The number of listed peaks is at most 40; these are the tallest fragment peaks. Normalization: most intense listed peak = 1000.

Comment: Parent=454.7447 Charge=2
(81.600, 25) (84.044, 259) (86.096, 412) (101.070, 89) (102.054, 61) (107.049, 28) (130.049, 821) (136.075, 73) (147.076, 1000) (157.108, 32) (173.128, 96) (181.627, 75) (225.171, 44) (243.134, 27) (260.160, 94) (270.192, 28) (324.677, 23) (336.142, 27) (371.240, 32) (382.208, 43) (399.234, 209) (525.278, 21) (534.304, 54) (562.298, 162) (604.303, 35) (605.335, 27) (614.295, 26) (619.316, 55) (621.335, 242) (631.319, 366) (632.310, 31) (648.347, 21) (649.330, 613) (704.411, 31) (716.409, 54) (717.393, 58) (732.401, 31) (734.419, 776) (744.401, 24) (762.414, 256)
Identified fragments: y1 at 147.076, y1-NH3 at 130.049, a6 at 734.419, b5 at 649.330, imm L/I at 86.096, b5-H2O at 631.319, imm E-H2O at 84.044, b6 at 762.414, a5 at 621.335, b3 at 399.234, b4 at 562.298, y2 at 260.160, imm Q at 101.070, imm Y at 136.075, imm E at 102.054, a4 at 534.304, b3-NH3 at 382.208, a3 at 371.240, b2 at 270.192, y2-NH3 at 243.134, b6-H2O at 744.401
Best match: RIEYSLQ 98%
Mods: none
Molecular formula: C40H65N11O13
Calculated monoisotopic mass: 907.4763 Da
Error: -1.6 ppm
Intensity explained: 88%
Cleavages seen: 5 of 6
Neutral mass: 907.475 Da
Order taken from the database: R1-I2

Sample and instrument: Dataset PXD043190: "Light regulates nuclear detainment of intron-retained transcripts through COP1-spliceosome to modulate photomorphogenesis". Sample: Arabidopsis thaliana. The sample: genotype: DCS1 overexpression (YFP tag); treatment: immunoprecipitation bait DCS1 (YFP tag). Protein cleavage by trypsin. Instrument used: Orbitrap Fusion. Fragmentation used: HCD.